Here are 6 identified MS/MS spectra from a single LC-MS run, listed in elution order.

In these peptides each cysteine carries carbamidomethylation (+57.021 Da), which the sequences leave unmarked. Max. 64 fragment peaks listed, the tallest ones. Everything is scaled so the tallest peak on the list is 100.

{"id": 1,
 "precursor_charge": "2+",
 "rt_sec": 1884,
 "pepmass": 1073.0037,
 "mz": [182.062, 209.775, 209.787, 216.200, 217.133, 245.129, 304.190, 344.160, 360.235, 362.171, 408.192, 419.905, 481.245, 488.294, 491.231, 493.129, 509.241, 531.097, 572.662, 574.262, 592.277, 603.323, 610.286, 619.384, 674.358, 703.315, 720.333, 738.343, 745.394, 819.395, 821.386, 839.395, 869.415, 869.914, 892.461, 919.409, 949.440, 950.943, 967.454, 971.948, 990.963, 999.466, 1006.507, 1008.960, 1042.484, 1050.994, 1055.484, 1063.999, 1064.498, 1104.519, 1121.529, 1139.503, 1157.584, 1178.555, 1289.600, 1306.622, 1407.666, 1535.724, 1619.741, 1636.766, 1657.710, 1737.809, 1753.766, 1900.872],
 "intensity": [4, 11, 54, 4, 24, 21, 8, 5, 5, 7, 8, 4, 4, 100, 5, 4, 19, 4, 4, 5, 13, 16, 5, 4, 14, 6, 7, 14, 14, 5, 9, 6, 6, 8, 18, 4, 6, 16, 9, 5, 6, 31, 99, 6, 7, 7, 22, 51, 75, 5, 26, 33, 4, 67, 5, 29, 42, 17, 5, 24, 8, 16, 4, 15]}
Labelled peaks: y_3+ at 360.235, y_4+ at 488.294, y_5+ at 603.323, y_6+ at 674.358, y_7+ at 745.394, y_8+ at 892.461, y_9+ at 1006.507, y_10+ at 1121.529, y_11+ at 1178.555, y_12+ at 1306.622, y_13+ at 1407.666, y_14+ at 1535.724, y_15+ at 1636.766, y_16+ at 1737.809, y_16++ at 869.415, y_17+ at 1900.872, y_17++ at 950.943, y_18++ at 999.466, b_2+ at 245.129, b_3+ at 408.192, b_4+ at 509.241, b_5+ at 610.286, b_6+ at 738.343, b_7+ at 839.395, b_8+ at 967.454, b_10+ at 1139.503, b_15+ at 1657.710, y_10-NH3+ at 1104.519, y_12-NH3+ at 1289.600, y_15-NH3+ at 1619.741, b_4-H2O+ at 491.231, b_5-H2O+ at 592.277, b_6-H2O+ at 720.333, b_7-H2O+ at 821.386, b_8-H2O+ at 949.440, a_2+ at 217.133, a_4+ at 481.245, precursor-H2O++ at 1063.999, precursor-NH3++ at 1064.498, internal PYT-H2O at 344.160, internal PYT at 362.171, y_16++ iso1 at 869.914
Leading candidate: FPYTTQTQGN[Deamidated]NFAADQRGK
Confidence: 0.99
Modifications: deamidation on N10
Backbone bonds with an ion: 16 of 18
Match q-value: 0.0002
Residues whose order the peaks leave open: R17-K19

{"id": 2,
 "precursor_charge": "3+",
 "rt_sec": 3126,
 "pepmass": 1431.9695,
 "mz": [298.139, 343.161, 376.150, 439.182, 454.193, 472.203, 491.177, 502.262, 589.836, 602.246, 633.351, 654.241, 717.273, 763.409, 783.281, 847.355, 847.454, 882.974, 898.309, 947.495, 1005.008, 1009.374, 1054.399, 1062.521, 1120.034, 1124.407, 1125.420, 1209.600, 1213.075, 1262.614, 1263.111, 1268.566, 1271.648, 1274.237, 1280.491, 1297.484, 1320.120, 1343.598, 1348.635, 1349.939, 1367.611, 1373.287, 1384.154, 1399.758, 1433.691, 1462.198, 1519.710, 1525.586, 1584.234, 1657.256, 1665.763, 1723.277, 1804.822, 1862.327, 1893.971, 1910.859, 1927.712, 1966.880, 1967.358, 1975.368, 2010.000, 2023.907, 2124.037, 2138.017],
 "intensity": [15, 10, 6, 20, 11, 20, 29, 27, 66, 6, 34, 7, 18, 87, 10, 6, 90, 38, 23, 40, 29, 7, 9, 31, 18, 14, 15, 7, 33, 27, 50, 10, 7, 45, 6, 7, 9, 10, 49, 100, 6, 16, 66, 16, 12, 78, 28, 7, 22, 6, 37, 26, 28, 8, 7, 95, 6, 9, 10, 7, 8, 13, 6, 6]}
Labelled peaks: y_4+ at 502.262, y_10++ at 589.836, y_11++ at 633.351, y_13++ at 763.409, y_15++ at 847.454, y_16++ at 882.974, y_17+ at 1893.971, y_17++ at 947.495, y_18++ at 1005.008, y_19+ at 2124.037, y_19++ at 1062.521, y_20++ at 1120.034, y_21++ at 1213.075, y_22++ at 1262.614, y_23++ at 1320.120, y_24++ at 1348.635, y_25++ at 1384.154, y_26++ at 1433.691, y_27++ at 1462.198, y_28++ at 1519.710, y_29++ at 1584.234, y_30++ at 1665.763, y_31++ at 1723.277, y_32++ at 1804.822, y_33++ at 1862.327, y_34++ at 1910.859, y_35++ at 1975.368, y_36++ at 2023.907, y_37+++ at 1373.287, b_4+ at 343.161, b_5+ at 472.203, b_8+ at 847.355, b_14+ at 1525.586, y_30-NH3++ at 1657.256, b_5-H2O+ at 454.193, internal APE at 298.139, internal PDY at 376.150, internal PEPD at 439.182, internal PDYD at 491.177, internal PEPDY at 602.246, internal PDYDY at 654.241, internal PEPDYD at 717.273, internal PDYDYE at 783.281, y_22++ iso1 at 1263.111
Leading candidate: SSAPEPDYDYEDGVAGDVWDDDEAPAPYSPPRVNIPETR with an M+2 precursor
Confidence: 0.99
Modifications: none
Backbone bonds with an ion: 27 of 38
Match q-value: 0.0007
Residues whose order the peaks leave open: P25-A26, P27-Y28, P30-I35, P36-R39

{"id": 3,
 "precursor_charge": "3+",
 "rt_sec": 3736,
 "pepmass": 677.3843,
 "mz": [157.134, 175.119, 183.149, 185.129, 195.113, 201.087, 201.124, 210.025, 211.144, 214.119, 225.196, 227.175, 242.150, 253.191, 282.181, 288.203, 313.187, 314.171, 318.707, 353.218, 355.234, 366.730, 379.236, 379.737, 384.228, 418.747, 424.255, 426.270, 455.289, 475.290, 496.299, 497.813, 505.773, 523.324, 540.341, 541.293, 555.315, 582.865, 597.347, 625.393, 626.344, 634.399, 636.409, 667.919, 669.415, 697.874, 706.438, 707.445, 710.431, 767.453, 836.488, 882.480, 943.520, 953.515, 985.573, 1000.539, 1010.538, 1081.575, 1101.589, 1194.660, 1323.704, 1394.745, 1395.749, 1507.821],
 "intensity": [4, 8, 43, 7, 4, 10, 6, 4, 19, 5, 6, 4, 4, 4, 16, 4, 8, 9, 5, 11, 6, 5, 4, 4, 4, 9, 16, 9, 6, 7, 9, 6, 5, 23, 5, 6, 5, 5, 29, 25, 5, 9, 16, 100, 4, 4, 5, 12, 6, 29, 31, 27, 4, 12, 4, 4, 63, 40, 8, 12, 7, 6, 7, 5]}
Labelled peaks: y_1+ at 175.119, y_2+ at 288.203, y_4+ at 496.299, y_5+ at 597.347, y_6+ at 710.431, y_7+ at 767.453, y_7++ at 384.228, y_8+ at 882.480, y_9+ at 953.515, y_10+ at 1010.538, y_10++ at 505.773, y_11+ at 1081.575, y_11++ at 541.293, y_12+ at 1194.660, y_13+ at 1323.704, y_14+ at 1394.745, y_14++ at 697.874, y_15+ at 1507.821, b_2+ at 211.144, b_3+ at 282.181, b_4+ at 353.218, b_5+ at 424.255, b_6+ at 523.324, b_7+ at 636.409, b_8+ at 707.445, b_9+ at 836.488, a_2+ at 183.149, internal IA-CO at 157.134, internal IA at 185.129, internal AE at 201.087, internal AAA at 214.119, internal AAV at 242.150, internal AAAV at 313.187, internal LAE at 314.171, internal AAVL at 355.234, y_14+ iso1 at 1395.749
Leading candidate: PIAAAVLAELAGADGITAHLR
Confidence: 0.99
Modifications: none
Backbone bonds with an ion: 18 of 20
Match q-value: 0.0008
Residues whose order the peaks leave open: P1-I2, A18-H19

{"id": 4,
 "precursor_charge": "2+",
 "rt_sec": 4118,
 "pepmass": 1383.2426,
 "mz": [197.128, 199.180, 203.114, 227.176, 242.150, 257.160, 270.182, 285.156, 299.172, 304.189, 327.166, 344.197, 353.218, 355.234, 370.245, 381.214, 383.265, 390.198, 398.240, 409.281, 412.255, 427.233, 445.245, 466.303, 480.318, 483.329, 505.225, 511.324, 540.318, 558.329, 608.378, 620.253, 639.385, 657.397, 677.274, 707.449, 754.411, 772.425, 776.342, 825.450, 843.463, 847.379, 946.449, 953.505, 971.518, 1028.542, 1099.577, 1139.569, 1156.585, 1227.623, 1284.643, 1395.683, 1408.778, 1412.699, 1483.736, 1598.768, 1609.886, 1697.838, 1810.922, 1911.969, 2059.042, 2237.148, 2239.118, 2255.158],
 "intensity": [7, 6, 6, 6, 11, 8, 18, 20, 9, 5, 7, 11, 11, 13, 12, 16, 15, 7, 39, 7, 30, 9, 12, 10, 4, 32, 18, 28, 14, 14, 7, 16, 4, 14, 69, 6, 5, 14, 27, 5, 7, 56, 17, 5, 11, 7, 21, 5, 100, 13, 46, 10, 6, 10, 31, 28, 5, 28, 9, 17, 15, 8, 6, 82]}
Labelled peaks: y_3+ at 390.198, y_4+ at 505.225, y_5+ at 620.253, y_6+ at 677.274, y_7+ at 776.342, y_8+ at 847.379, y_9+ at 946.449, y_11+ at 1156.585, y_12+ at 1227.623, y_13+ at 1284.643, y_14+ at 1412.699, y_15+ at 1483.736, y_16+ at 1598.768, y_17+ at 1697.838, y_18+ at 1810.922, y_19+ at 1911.969, y_20+ at 2059.042, y_22+ at 2255.158, b_2+ at 227.176, b_3+ at 355.234, b_4+ at 412.255, b_5+ at 511.324, b_6+ at 608.378, b_7+ at 707.449, b_16+ at 1609.886, y_14-NH3+ at 1395.683, y_22-H2O+ at 2237.148, a_2+ at 199.180, a_5+ at 483.329, internal VP at 197.128, internal LQ at 242.150, internal VAV at 270.182, internal QGV at 285.156, internal LQG at 299.172, internal PVF at 344.197, internal GVPV at 353.218, internal LVAV at 383.265, internal LQGV at 398.240, internal PVFT at 445.245, internal PLVAV at 480.318, internal PVFTI at 558.329, internal PVFTIV at 657.397
Leading candidate: ILQGVPVFTIVDAQGAPLVAVGN[Deamidated]DNEK
Confidence: 0.99
Modifications: deamidation on N23
Backbone bonds with an ion: 22 of 26
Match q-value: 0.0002
Residues whose order the peaks leave open: P17-L18, N25-K27

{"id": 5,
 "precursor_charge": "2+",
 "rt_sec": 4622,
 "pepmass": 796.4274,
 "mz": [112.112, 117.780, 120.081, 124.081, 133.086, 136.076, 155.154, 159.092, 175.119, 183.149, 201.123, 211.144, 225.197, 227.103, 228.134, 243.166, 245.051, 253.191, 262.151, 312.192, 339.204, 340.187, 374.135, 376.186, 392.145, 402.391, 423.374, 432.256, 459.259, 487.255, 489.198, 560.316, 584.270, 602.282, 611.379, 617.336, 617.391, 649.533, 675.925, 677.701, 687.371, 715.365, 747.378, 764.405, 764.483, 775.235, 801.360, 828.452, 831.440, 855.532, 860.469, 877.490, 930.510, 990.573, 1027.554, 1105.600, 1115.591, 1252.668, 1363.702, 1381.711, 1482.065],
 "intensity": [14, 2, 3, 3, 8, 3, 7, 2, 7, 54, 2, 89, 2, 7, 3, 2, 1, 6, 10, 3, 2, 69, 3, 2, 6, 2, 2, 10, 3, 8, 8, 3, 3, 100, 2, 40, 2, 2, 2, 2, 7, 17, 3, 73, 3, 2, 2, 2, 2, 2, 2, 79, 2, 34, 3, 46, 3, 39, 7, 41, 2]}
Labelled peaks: y_1+ at 175.119, y_2+ at 262.151, y_4+ at 432.256, y_5+ at 560.316, y_6+ at 617.336, y_7+ at 764.405, y_8+ at 877.490, y_9+ at 990.573, y_10+ at 1105.600, y_11+ at 1252.668, y_12+ at 1381.711, b_2+ at 211.144, b_3+ at 340.187, b_4+ at 487.255, b_5+ at 602.282, b_6+ at 715.365, b_7+ at 828.452, y_7-NH3+ at 747.378, y_8-NH3+ at 860.469, y_12-H2O+ at 1363.702, b_5-H2O+ at 584.270, a_1+ at 112.112, a_2+ at 183.149, a_3+ at 312.192, a_4+ at 459.259, a_6+ at 687.371, internal IS at 201.123, internal EFD-H2O at 374.135, internal FDI at 376.186, internal EFD at 392.145, F immonium at 120.081
Leading candidate: [Delta:H(2)C(2)]-IAEFDIIFGQGISR
Confidence: 0.85
Close rivals: other - 0.15
Modifications: an acetaldehyde adduct on the N-terminus
Backbone bonds with an ion: 11 of 13
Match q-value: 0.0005
Residues whose order the peaks leave open: I1-A2, G11-I12

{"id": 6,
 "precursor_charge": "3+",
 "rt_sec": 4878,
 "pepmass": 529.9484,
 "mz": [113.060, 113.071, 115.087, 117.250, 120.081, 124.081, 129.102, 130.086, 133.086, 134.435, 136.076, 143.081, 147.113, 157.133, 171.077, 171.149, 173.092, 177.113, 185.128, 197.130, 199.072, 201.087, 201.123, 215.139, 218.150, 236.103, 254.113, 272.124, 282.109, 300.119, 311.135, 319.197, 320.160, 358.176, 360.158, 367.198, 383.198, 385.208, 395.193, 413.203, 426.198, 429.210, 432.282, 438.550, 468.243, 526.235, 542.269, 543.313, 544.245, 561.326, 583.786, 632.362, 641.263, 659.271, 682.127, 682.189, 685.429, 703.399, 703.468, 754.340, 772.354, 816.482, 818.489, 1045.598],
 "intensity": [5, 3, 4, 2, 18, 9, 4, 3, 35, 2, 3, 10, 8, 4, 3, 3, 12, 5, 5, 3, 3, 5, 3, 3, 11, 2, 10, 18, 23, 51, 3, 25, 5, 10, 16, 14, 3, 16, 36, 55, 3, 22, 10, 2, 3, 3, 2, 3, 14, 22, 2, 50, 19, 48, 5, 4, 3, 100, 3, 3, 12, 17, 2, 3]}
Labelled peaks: y_1+ at 147.113, y_2+ at 218.150, y_3+ at 319.197, y_4+ at 432.282, y_5+ at 561.326, y_6+ at 632.362, y_7+ at 703.399, y_8+ at 816.482, b_2+ at 199.072, b_3+ at 300.119, b_4+ at 413.203, b_5+ at 544.245, b_6+ at 659.271, b_7+ at 772.354, y_1-H2O+ at 129.102, y_1-NH3+ at 130.086, y_2-NH3+ at 201.123, y_5-H2O+ at 543.313, b_3-H2O+ at 282.109, b_4-H2O+ at 395.193, b_5-H2O+ at 526.235, b_6-H2O+ at 641.263, b_7-H2O+ at 754.340, a_2+ at 171.077, a_3+ at 272.124, a_4+ at 385.208, internal AA-CO at 115.087, internal AA at 143.081, internal LA-CO at 157.133, internal TA at 173.092, internal LA at 185.128, internal TI-H2O at 197.130, internal AE at 201.087, internal TI at 215.139, internal IMD at 360.158
Leading candidate: [Delta:H(2)C(2)]-DGTIMDLLAAEITAK
Confidence: 0.90
Modifications: an acetaldehyde adduct on the N-terminus
Backbone bonds with an ion: 13 of 14
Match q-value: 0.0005
Residues whose order the peaks leave open: D1-G2

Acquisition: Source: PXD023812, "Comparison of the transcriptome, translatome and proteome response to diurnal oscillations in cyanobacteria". Taxonomy: Synechocystis sp. PCC 6803 substr. GT-I. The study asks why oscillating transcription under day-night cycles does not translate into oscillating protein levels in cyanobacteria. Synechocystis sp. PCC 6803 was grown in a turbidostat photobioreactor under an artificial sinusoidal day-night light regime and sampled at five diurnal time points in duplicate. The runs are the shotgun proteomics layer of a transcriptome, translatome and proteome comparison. Proteins were cut into peptides with trypsin. Acquired on Q Exactive HF with HCD.